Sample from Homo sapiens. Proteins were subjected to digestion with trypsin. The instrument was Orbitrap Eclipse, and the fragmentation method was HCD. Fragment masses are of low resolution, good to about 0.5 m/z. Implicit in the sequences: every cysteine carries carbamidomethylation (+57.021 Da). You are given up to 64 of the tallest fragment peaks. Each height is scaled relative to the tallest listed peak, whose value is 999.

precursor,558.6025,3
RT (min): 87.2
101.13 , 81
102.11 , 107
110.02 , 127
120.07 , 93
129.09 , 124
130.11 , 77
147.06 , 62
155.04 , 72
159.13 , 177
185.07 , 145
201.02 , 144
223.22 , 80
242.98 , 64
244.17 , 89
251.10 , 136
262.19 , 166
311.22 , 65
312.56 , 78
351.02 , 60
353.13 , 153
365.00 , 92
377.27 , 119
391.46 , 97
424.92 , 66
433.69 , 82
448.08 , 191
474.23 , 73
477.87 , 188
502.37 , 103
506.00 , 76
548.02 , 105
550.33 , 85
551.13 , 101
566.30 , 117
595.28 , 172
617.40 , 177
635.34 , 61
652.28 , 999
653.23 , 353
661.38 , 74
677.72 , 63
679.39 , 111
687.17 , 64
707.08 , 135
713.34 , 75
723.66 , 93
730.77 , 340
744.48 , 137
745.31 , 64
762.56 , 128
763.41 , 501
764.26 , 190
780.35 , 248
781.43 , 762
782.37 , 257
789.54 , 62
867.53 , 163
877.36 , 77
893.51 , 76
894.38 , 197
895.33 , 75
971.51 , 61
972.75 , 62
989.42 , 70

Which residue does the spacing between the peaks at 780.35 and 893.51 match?
Here the gap is 113.16, a match for leucine or isoleucine (L/I) with its residue mass of 113.08.

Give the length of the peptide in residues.
Length: 14 residues.

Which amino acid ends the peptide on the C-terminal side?
Lysine, symbol K.

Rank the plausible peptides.
- SQHLGEELQGFWDK | 99%

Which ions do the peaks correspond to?
652.28 y5+ or b6+, 781.43 b7+, 763.41 y6-NH3+ or b7-H2O+, 782.37 b7+ M+1, 780.35 y6+, 894.38 b8+, 159.13 immonium W, 595.28 y4+, 262.19 y2+ or b5++, 353.13 b3+, 707.08 b12++, 110.02 immonium H, 129.09 y1-H2O+, 391.46 b7++, 120.07 immonium F, 244.17 y2-H2O+, 877.36 b8-NH3+, 893.51 y7+, 895.33 b8+ M+1, 661.38 y11++, 147.06 y1+

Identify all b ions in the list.
b3, b7, b8 and b12.